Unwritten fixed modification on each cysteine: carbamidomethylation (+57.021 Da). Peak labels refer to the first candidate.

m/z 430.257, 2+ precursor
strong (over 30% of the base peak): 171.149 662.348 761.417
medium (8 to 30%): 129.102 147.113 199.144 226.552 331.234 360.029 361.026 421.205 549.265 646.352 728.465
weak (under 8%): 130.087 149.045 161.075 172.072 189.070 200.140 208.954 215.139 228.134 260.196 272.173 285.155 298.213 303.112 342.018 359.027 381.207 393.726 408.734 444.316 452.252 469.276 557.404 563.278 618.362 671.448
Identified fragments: 147.113 y1 | 260.196 y2 | 331.234 y3 | 444.316 y4 | 557.404 y5 | 671.448 y6 | 728.465 y7 | 189.070 b2 | 303.112 b3 | 129.102 y1-H2O | 130.087 y1-NH3 | 161.075 a2
Best match: MGNLIALK
P(correct): 99%
Next best: none
Formula: C38H70N10O10S
Calculated mass: 858.4997 Da
Matched intensity: 20%
Bonds covered: 7 of 7
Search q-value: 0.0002
Observed mass: 858.499 Da

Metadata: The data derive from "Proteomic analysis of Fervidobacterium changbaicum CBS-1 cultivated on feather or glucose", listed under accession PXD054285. Material from Fervidobacterium changbaicum was analysed. Protein cleavage by trypsin. Recorded on Orbitrap Exploris 480.